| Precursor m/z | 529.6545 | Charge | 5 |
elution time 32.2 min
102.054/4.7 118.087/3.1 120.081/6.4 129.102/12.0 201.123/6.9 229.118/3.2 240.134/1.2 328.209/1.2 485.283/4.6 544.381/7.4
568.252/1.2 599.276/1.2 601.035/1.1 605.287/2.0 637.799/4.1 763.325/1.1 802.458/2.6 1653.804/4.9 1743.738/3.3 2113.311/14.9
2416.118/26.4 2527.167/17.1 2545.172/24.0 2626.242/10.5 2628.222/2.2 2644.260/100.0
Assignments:
y1+: 118.087
y5+: 544.381
y7+: 802.458
y14+: 1653.804
y20+: 2416.118
y21+: 2545.172
b2+: 229.118
b21+: 2527.167
y6-H2O++: 328.209
a2+: 201.123
E immonium: 102.054
F immonium: 120.081
Possible sequences:
#1 VEKC[Carbamidomethyl]C[Carbamidomethyl]KADDKETC[Carbamidomethyl]FAEEGKKLV: 90%
Error: +0.7 ppm
Explained intensity: 40%
Bond coverage: 6 of 21
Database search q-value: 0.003
From protein: Albumin (ALB, P02768)
Protein positions: 579-600
Species: Homo sapiens
Measured neutral mass: 2643.236 Da

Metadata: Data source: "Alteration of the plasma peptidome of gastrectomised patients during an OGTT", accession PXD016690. Species: Homo sapiens. Digestion enzyme: none used. Instrument | Q Exactive.